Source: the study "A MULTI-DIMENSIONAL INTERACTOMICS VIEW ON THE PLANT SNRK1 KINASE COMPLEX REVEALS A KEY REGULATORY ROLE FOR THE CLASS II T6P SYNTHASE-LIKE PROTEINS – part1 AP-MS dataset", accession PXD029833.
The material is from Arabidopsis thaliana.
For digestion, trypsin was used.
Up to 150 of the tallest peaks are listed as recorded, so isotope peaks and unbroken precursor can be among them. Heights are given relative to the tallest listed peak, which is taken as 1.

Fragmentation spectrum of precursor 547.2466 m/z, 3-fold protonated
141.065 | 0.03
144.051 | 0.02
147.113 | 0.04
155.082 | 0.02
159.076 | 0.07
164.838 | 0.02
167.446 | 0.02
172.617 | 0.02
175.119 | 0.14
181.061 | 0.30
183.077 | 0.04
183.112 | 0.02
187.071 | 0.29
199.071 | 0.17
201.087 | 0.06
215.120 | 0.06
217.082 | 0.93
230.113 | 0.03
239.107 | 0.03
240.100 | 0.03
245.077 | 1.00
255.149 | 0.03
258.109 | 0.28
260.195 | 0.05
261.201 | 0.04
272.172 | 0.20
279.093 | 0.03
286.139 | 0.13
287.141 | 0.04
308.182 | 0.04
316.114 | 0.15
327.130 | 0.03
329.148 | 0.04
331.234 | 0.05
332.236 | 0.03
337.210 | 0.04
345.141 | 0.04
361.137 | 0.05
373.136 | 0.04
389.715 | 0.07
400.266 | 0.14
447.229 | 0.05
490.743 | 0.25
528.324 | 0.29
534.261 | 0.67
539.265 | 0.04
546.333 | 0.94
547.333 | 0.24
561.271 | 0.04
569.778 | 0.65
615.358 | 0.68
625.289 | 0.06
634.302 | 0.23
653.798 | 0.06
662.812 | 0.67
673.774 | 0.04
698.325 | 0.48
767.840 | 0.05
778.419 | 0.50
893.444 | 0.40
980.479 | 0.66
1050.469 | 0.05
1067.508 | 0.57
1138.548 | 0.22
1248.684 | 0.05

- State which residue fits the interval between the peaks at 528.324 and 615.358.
  The difference is 87.034, which corresponds to serine (S), residue mass 87.032.

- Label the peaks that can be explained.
  175.119 y1 +R, 272.172 y2 +P, 400.266 y3 +K, 528.324 y5 +GA, 615.358 y6 +S, 308.182 y6²⁺, 778.419 y7 +Y, 389.715 y7²⁺, 893.444 y8 +D, 447.229 y8²⁺, 980.479 y9 +S, 490.743 y9²⁺, 1067.508 y10 +S, 534.261 y10²⁺, 1138.548 y11 +A, 569.778 y11²⁺, 634.302 y12²⁺ +E, 662.812 y13²⁺ +G, 698.325 y14²⁺ +A, 245.077 b2 +DE, 316.114 b3 +A, 373.136 b4 +G, 255.149 y2-NH3, 561.271 y11-NH3²⁺, 625.289 y12-H2O²⁺, 653.798 y13-H2O²⁺, 217.082 a2, 345.141 a4, 141.065 int(AS-H2O), 159.076 int(AS), 183.077 int(EA-H2O), 187.071 int(GE), 201.087 int(EA), 258.109 int(EAG), 329.148 int(AGEA), 361.137 int(ASSD)

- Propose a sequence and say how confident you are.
  DEAGEASSDYSGAKPR - 0.99

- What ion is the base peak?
  For m/z 245.077, the assignment is b2: the first 2 residues (DE), charge 1+.

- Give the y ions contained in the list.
  y1, y2, y3, y5, y6, y7, y8, y9, y10, y11, y12, y13 and y14.

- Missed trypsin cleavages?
  No site was missed.

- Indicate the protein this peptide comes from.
  (thale cress) hypothetical protein (AT9943_LOCUS15160, A0A7G2EYF9), residues 326 to 341.